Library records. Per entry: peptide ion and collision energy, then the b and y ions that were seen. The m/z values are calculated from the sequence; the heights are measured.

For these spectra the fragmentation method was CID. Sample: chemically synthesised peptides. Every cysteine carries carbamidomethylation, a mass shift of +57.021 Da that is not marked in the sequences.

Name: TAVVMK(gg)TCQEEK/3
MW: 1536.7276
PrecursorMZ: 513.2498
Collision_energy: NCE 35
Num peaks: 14
173.092 60 b2
272.160 40 b3
276.155 10 y2
347.147 10 y5^2
371.229 10 b4
397.671 10 y6^2
502.269 110 b5
518.740 20 y7^2
584.260 110 y8^2
633.794 350 y9^2
683.329 999 y10^2
693.287 10 y5
718.847 30 y11^2
794.335 20 y6

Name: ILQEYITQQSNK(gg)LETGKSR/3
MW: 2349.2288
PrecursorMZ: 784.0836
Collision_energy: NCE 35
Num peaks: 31
227.175 20 b2
262.151 10 y2
274.661 10 y5^2
339.182 20 y6^2
355.234 80 b3
447.267 30 y4
484.277 60 b4
516.793 60 y8^2
548.315 60 y5
573.815 60 y9^2
617.331 180 y10^2
647.340 80 b5
677.358 270 y6
681.360 180 y11^2
745.390 90 y12^2
760.424 160 b6
790.442 20 y7
795.913 400 y13^2
837.446 20 b13^2
852.455 749 y14^2
861.472 30 b7
901.968 10 b14^2
933.987 809 y15^2
952.492 10 b15^2
989.530 120 b8
998.508 999 y16^2
1045.050 30 b17^2
1062.538 999 y17^2
1117.589 20 b9
1119.080 130 y18^2
1233.655 10 y10

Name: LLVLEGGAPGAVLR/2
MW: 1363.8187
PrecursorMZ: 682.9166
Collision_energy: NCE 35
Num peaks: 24
227.175 70 b2
288.203 60 y2
326.244 130 b3
387.271 60 y3
439.328 90 b4
458.309 10 y4
515.330 40 y5
520.298 70 y11^2
568.370 260 b5
569.833 190 y12^2
612.383 999 y6
625.392 130 b6
626.375 50 y13^2
740.441 240 y8
753.451 659 b8
797.463 689 y9
850.503 20 b9
907.525 20 b10
926.505 340 y10
978.562 60 b11
1039.589 180 y11
1077.630 80 b12
1138.658 40 y12
1190.714 40 b13

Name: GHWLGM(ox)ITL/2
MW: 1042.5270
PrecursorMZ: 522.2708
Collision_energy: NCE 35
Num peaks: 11
233.150 90 y2
346.234 30 y3
406.200 20 b7^2
456.723 569 b8^2
493.269 20 y4
494.251 999 b4
550.291 30 y5
551.273 20 b5
698.308 50 b6
811.392 150 b7
912.440 60 b8

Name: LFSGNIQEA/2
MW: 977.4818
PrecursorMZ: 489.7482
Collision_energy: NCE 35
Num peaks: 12
219.098 226 y2
261.160 746 b2
347.156 373 y3
348.192 80 b3
460.240 67 y4
519.256 53 b5
631.305 666 y6
632.340 293 b6
718.337 999 y7
760.399 666 b7
865.405 160 y8
889.441 53 b8

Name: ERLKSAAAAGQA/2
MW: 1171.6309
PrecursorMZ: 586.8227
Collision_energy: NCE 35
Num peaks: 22
218.114 30 y2
275.135 50 y3
346.172 40 y4
378.722 30 b7^2
399.235 80 b3
414.240 40 b8^2
417.209 50 y5
449.759 210 b9^2
478.270 60 b10^2
488.246 60 y6
522.301 20 y11^2
527.330 80 b4
542.299 999 b11^2
559.283 30 y7
614.362 30 b5
646.315 10 y8
685.399 130 b6
756.436 220 b7
774.410 40 y9
827.473 400 b8
898.510 330 b9
955.532 170 b10

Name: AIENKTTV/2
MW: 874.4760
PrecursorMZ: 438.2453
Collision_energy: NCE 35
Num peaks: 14
185.128 320 b2
219.134 60 y2
314.171 60 b3
320.182 20 y3
346.185 40 y6^2
379.706 70 b7^2
402.727 90 y7^2
428.214 80 b4
448.277 30 y4
556.309 50 b5
562.320 210 y5
657.357 80 b6
691.362 999 y6
758.404 250 b7

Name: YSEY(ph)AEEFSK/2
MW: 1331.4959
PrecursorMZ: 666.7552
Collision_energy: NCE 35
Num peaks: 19
234.145 180 y2
251.103 140 b2
380.145 50 b3
381.213 370 y3
477.186 30 y7^2
510.256 470 y4
541.708 579 y8^2
585.224 639 y9^2
623.175 290 b4
639.298 370 y5
694.212 80 b5
710.336 539 y6
823.255 110 b6
952.297 160 b7
953.365 999 y7
1082.408 759 y8
1099.366 120 b8
1169.440 440 y9
1186.398 70 b9

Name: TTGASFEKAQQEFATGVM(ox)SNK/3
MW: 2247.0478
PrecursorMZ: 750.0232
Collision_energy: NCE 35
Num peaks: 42
260.124 11 b3
261.156 22 y2
331.161 98 b4
348.188 185 y3
376.684 65 y7^2
418.193 54 b5
485.737 54 y9^2
495.223 304 y4
511.251 76 b10^2
550.258 54 y10^2
565.262 54 b6
575.280 206 b11^2
594.292 239 y5
614.287 65 y11^2
639.802 576 b12^2
651.313 869 y6
678.317 206 y12^2
694.304 98 b7
713.336 858 b13^2
713.835 521 y13^2
777.883 130 y14^2
799.378 695 b15^2
822.399 98 b8
823.398 662 y8
827.889 195 b16^2
842.404 217 y15^2
877.423 293 b17^2
893.436 87 b9
915.938 304 y16^2
950.941 337 b18^2
959.454 554 y17^2
970.466 445 y9
994.457 195 b19^2
1021.495 152 b10
1023.483 999 y19^2
1051.478 261 b20^2
1074.007 22 y20^2
1099.509 141 y10
1149.553 54 b11
1227.567 43 y11
1278.596 76 b12
1425.664 22 b13

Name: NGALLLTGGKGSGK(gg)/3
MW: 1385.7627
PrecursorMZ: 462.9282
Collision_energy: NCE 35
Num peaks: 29
172.072 80 b2
231.619 20 y4^2
243.109 190 b3
261.156 20 y1
295.666 20 y5^2
318.177 10 y2
324.177 50 y6^2
352.688 210 y7^2
356.193 100 b4
403.212 320 y8^2
405.209 60 y3
463.277 10 b10^2
469.277 20 b5
491.788 20 b11^2
516.296 589 y10^2
535.304 50 b12^2
563.814 180 b13^2
572.838 999 y11^2
582.361 40 b6
590.326 80 y5
608.356 360 y12^2
636.867 410 y13^2
647.347 60 y6
683.409 40 b7
704.369 120 y7
740.430 20 b8
797.452 20 b9
805.416 50 y8
918.500 10 y9

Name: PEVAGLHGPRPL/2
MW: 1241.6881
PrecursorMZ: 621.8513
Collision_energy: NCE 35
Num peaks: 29
227.103 170 b2
229.155 60 y2
326.171 160 b3
338.698 40 y6^2
381.201 20 b8^2
385.256 30 y3
395.240 30 y7^2
397.208 60 b4
423.751 30 y8^2
429.727 20 b9^2
454.230 30 b5
459.269 80 y9^2
482.309 190 y4
507.778 190 b10^2
508.804 430 y10^2
539.330 999 y5
556.304 140 b11^2
567.314 120 b6
573.325 190 y11^2
676.389 519 y6
704.373 320 b7
761.394 140 b8
789.473 100 y7
846.494 300 y8
858.447 20 b9
917.532 210 y9
1014.548 80 b10
1016.600 150 y10
1145.643 20 y11

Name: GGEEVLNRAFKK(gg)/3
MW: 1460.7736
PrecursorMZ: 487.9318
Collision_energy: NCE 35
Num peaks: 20
244.093 90 b3
261.156 50 y1
373.135 130 b4
382.232 80 y5^2
389.251 40 y2
428.220 220 b8^2
439.254 340 y6^2
463.738 210 b9^2
472.204 190 b5
495.796 919 y7^2
536.319 180 y3
537.272 70 b10^2
545.330 999 y8^2
585.288 80 b6
601.320 60 b11^2
607.356 240 y4
609.851 799 y9^2
674.373 869 y10^2
702.883 60 y11^2
763.457 10 y5